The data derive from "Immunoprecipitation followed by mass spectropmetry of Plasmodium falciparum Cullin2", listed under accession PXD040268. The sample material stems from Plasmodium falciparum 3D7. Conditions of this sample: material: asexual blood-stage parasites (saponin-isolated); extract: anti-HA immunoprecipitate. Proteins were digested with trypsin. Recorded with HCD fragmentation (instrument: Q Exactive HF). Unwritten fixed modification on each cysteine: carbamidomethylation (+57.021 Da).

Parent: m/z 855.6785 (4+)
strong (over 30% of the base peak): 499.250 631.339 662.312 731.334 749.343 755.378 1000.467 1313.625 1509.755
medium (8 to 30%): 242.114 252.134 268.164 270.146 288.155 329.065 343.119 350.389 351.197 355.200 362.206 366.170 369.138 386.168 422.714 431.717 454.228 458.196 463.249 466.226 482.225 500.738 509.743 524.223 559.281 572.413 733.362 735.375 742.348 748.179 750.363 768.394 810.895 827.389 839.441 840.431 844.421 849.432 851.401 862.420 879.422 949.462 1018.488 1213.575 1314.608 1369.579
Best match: [+26.0157]-QSSGLYSLSSVVSVTSSSQPVTCNVAHPATNTK 0.40
Precursor neutral mass: 3418.685 Da
Ions assigned:
631.339 → y6
1509.755 → y14
755.378 → y14(2+)
1313.625 → y12
499.250 → b5
749.343 → b7
662.312 → b6
731.334 → b7-18
1000.467 → y19(2+)
844.421 → b8-18
386.168 → b4
839.441 → y8
810.895 → y15-17(2+)
482.225 → b5-17
768.394 → y7
270.146 → internal PAT
288.155 → internal SLS
862.420 → b8
949.462 → b9
1018.488 → b10-18
242.114 → b2
463.249 → y4
851.401 → precursor-17(4+)
252.134 → internal PAT-18
362.206 → y3
369.138 → b4-17